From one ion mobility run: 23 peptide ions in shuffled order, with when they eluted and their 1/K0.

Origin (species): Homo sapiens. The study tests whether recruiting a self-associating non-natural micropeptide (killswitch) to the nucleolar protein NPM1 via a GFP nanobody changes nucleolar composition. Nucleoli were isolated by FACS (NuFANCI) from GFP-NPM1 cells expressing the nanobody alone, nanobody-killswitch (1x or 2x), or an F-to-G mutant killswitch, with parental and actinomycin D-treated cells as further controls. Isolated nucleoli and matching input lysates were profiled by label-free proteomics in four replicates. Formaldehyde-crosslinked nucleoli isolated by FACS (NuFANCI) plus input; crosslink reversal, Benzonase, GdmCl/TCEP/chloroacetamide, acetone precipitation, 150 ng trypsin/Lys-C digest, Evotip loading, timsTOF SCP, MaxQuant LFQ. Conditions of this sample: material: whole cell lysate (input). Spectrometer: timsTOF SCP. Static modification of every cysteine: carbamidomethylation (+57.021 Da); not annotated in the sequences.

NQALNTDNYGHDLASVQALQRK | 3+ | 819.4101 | 31.7 min | 1.060
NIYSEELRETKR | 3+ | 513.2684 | 18.4 min | 0.731
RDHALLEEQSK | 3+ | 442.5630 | 12.7 min | 0.762
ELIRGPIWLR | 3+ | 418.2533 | 40.5 min | 0.743
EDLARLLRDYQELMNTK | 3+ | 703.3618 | 52.1 min | 0.900
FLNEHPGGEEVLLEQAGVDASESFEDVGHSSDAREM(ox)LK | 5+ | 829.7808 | 46.9 min | 1.031
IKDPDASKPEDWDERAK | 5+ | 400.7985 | 16.7 min | 0.727
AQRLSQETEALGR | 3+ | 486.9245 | 17.9 min | 0.745
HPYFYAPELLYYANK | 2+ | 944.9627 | 46.5 min | 1.155
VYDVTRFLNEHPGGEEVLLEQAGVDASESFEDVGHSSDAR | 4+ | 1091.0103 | 53.1 min | 1.170
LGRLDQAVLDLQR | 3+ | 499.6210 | 37.1 min | 0.752
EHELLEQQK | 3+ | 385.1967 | 14.1 min | 0.692
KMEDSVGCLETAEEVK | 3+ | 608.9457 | 27.4 min | 0.904
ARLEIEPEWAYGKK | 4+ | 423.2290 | 31.5 min | 0.725
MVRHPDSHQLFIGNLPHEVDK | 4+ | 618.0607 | 30.2 min | 0.919
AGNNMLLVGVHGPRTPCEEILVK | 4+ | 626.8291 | 39.2 min | 0.856
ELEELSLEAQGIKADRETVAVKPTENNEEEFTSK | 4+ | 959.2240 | 36.5 min | 1.072
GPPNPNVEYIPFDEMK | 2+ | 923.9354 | 43.2 min | 1.121
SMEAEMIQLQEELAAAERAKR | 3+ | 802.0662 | 47.8 min | 0.978
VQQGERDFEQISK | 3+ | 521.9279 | 18.4 min | 0.768
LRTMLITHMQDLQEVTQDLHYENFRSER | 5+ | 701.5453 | 44.8 min | 0.958
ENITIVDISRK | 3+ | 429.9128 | 29.7 min | 0.729
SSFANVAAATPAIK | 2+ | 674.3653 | 33.0 min | 0.960